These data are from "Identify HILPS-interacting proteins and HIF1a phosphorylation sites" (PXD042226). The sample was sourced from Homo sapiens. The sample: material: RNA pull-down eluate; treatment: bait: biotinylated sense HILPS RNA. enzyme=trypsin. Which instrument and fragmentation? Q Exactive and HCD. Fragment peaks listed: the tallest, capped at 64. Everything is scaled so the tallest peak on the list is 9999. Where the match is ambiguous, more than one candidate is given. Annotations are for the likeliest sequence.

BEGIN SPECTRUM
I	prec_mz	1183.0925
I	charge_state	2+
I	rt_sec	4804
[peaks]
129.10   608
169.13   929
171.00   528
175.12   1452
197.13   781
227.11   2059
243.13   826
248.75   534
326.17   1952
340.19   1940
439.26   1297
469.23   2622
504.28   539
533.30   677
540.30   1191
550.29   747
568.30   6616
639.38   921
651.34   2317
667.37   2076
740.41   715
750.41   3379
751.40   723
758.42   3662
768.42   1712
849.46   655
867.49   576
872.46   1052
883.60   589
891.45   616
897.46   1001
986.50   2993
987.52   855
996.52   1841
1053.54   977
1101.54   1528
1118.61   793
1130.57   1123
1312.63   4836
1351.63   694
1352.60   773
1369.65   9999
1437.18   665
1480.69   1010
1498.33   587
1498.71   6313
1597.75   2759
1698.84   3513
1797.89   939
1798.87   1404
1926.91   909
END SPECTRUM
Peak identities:
175.12,y1
533.30,y5
758.42,y7
872.46,y8
986.50,y9
1101.54,y10
1312.63,y12
1369.65,y13
1498.71,y14
1597.75,y15
1698.84,y16
1797.89,y17
1926.91,y18
197.13,b2
326.17,b3
439.26,b4
568.30,b5
667.37,b6
768.42,b7
867.49,b8
996.52,b9
1053.54,b10
740.41,y7-H2O
1351.63,y13-H2O
1352.60,y13-NH3
1480.69,y14-H2O
550.29,b5-H2O
750.41,b7-H2O
849.46,b8-H2O
169.13,a2
540.30,a5
227.11,internal-PE
243.13,internal-EI
340.19,internal-PEI
Top hit: VPEIEVTVEGPNN(+0.98)NNPQTSAVR (confidence 0.90)
Modified residues: deamidation on N13; Mass error: +6.2 ppm; Bond coverage: 15 of 21; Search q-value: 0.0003; Protein match: General transcription factor II-I (GTF2I, P78347); Protein positions: 681-702; Neutral mass: 2364.170 Da; Stretches of unproven order: V1-P2, P11-N12, P16-Q17, T18-V21